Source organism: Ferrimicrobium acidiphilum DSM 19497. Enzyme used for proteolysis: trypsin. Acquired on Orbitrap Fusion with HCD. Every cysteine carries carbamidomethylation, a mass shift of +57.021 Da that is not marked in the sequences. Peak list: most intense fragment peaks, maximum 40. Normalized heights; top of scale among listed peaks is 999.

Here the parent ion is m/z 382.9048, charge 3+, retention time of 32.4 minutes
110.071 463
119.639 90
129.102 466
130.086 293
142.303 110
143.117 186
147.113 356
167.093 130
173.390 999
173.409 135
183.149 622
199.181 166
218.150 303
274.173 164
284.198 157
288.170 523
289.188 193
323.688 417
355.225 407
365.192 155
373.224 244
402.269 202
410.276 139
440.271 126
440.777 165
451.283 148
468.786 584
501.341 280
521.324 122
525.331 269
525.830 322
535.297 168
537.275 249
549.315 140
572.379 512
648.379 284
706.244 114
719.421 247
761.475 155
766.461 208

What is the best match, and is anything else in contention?
PLGLGHAVLAAK
Estimated probability: 99%

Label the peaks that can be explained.
immonium H: 110.071
y1-18: 129.102
y1-17: 130.086
y1: 147.113
a2: 183.149
y2: 218.150
int(LGL): 284.198
b6^2+: 288.170
y3: 289.188
b7^2+: 323.688
y7^2+: 355.225
int(GLGH): 365.192
b8^2+: 373.224
y4: 402.269
y9^2+: 440.271
y10^2+: 468.786
y5: 501.341
y11^2+: 525.331
y11^2+ isotope: 525.830
y6: 572.379
y8: 766.461

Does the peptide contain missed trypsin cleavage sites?
Zero.

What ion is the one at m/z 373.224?
Peak at m/z 373.224, assigned b8^2+: the first 8 residues (PLGLGHAV), charge 2+.